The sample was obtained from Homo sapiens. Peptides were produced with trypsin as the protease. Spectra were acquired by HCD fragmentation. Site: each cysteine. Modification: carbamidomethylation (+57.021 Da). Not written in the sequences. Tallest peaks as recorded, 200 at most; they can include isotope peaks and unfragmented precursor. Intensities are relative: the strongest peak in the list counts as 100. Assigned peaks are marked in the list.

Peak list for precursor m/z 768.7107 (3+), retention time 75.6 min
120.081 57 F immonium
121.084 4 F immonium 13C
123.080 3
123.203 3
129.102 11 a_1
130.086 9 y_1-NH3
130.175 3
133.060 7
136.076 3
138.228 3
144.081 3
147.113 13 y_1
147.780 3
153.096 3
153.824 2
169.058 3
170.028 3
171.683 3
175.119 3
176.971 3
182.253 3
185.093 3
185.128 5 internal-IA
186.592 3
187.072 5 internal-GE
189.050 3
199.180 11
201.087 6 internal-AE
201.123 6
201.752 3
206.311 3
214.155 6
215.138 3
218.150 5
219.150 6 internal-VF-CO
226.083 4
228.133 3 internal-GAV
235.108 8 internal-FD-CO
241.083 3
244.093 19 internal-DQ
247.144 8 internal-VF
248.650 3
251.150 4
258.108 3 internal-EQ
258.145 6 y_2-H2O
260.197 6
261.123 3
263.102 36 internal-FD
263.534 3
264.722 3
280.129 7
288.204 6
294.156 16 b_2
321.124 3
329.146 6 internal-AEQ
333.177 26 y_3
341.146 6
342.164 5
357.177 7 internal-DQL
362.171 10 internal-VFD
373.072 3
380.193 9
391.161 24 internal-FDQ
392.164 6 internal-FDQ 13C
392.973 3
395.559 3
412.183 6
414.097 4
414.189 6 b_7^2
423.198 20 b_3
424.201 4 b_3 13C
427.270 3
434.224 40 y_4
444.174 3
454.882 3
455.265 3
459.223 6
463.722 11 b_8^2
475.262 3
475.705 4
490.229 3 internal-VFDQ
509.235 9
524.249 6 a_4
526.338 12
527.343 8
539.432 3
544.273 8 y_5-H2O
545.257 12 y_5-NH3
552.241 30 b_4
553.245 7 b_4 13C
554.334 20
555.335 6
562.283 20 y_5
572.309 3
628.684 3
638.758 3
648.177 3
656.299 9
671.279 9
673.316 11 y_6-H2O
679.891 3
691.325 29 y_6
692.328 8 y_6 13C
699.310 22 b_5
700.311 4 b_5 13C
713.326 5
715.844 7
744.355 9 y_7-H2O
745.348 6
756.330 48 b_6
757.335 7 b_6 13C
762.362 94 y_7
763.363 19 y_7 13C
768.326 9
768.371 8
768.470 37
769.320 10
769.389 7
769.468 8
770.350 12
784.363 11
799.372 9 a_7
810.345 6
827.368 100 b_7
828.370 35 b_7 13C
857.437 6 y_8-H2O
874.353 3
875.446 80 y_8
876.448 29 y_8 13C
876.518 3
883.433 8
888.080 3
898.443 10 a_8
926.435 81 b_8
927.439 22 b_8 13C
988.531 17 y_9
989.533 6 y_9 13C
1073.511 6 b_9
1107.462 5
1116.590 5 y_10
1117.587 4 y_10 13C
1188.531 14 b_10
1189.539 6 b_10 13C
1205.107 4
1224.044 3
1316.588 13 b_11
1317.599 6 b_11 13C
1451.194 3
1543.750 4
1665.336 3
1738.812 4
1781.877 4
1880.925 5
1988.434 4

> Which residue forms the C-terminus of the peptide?
K, that is, lysine.

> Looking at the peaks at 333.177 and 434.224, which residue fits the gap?
A gap of 101.047 fits threonine (T), residue mass 101.048.

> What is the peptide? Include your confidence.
{"[+43.0058]-IHEEFGAVFDQLIAEQTGEK": "99%"}

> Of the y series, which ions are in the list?
y1, y3, y4, y5, y6, y7, y8, y9 and y10.